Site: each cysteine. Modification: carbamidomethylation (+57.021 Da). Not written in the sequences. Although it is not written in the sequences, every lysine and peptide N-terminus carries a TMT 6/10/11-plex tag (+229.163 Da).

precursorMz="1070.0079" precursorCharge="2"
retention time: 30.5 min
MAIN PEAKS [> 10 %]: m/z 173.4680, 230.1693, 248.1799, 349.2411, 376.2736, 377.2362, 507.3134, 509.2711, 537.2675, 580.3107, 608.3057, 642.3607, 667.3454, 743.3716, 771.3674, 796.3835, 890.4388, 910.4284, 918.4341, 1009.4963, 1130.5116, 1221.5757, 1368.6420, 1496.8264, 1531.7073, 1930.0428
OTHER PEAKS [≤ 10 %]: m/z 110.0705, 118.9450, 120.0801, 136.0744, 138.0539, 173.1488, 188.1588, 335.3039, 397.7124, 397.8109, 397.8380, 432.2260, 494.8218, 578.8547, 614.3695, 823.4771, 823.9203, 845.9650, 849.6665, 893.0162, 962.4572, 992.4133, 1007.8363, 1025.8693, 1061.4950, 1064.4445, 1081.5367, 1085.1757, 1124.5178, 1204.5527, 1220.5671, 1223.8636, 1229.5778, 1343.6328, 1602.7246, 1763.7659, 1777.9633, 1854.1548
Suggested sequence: FCAYFPDVNECMK [0.99]
Modified residues: only the fixed ones; Molecular formula: C90[13C]8H145N19[15N]2O26S3; Precursor error: -1.3 ppm; Intensity explained: 74%; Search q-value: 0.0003; Protein's organism: Chaetomium thermophilum; Order taken from the database: none
Marked peaks:
* 230.1693 = whole tag
* 771.3674 = b4+
* 1221.5757 = y8+
* 918.4341 = b5+
* 608.3057 = b3+
* 376.2736 = y1+
* 1009.4963 = y6+
* 1368.6420 = y9+
* 1130.5116 = b7+
* 537.2675 = b2+
* 890.4388 = a5+
* 667.3454 = y3+
* 910.4284 = y5+
* 743.3716 = a4+
* 377.2362 = b1+
* 580.3107 = a3+
* 509.2711 = a2+
* 349.2411 = a1+
* 507.3134 = y2+
* 796.3835 = y4+
* 1531.7073 = y10+
* 1124.5178 = y7+
* 1061.4950 = p-NH3++
* 136.0744 = imm. Y
* 1343.6328 = b9+
* 1229.5778 = b8+
* 1204.5527 = y8-NH3+
* 120.0801 = imm. F

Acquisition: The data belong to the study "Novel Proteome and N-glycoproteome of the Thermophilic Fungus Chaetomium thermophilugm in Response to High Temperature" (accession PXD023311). Sample organism: Thermochaetoides thermophila. Experimental condition: strain: CGMCC 3.17990; material: mycelium; medium: CCM medium; time: 3 days growth; temperature: 30, 50 and 55 °C mixed in one TMT set; fraction: 7. Digestion: trypsin. Fragmentation was carried out by HCD, with Q Exactive Plus as the instrument.